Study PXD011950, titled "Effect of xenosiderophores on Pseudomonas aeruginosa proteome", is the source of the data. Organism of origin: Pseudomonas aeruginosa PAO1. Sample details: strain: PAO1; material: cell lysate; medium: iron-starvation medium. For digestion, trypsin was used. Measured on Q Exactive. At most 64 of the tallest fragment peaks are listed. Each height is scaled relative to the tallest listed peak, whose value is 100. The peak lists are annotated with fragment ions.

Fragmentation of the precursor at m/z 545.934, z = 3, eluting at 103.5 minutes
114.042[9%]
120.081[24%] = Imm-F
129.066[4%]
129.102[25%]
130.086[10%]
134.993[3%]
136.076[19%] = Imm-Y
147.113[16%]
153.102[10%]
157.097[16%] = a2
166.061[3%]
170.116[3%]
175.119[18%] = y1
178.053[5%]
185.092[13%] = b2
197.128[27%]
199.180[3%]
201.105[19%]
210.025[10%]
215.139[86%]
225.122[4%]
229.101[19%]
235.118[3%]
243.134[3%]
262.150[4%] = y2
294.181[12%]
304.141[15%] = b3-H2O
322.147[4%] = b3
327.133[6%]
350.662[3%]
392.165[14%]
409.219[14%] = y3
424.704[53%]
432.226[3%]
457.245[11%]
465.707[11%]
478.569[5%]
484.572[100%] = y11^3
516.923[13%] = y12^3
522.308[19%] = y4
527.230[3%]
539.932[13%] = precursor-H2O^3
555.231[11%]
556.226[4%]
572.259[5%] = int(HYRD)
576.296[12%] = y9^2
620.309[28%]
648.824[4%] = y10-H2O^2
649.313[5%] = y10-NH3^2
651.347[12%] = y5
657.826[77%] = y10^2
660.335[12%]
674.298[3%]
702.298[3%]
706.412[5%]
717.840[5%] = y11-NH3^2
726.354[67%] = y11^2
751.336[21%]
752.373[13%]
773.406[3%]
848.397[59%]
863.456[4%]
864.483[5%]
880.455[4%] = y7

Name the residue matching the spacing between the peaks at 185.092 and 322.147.
A difference of 137.055 is observed; it matches histidine (H), residue mass 137.059.

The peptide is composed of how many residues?
13 residues in total.

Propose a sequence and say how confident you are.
{"SPHYRDQTELFSR": "99%"}